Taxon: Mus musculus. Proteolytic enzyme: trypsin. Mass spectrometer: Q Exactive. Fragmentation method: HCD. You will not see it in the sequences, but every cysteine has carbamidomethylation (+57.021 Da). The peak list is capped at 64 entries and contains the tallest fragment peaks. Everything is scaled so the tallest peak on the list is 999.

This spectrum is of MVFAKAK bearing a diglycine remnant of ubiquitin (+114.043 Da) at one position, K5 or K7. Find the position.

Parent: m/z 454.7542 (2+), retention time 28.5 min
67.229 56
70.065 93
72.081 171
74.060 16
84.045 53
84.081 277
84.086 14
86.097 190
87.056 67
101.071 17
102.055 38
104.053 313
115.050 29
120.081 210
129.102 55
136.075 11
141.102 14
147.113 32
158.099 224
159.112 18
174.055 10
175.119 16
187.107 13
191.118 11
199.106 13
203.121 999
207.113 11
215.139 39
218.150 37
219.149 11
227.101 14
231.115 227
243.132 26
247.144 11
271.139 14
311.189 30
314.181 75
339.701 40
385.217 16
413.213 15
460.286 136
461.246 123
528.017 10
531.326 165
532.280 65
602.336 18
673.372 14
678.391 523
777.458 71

Evidence: y1 at 147.113 and y2 at 218.150. Fits K5. Does not fit K7. MVFAK[+114.0429]AK, with K5 as the site.

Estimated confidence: high
Explained peaks:
  72.081 immonium V
  84.081 immonium K-NH3
  104.053 immonium M
  120.081 immonium F
  129.102 y1-H2O
  147.113 y1
  203.121 a2
  218.150 y2
  219.149 internal-VF-CO
  231.115 b2
  247.144 internal-VF
  314.181 internal-AK[+114.0429]
  339.701 y5 2+
  385.217 internal-AK[+114.0429]A
  460.286 y3
  461.246 internal-FAK[+114.0429]
  531.326 y4
  678.391 y5
  777.458 y6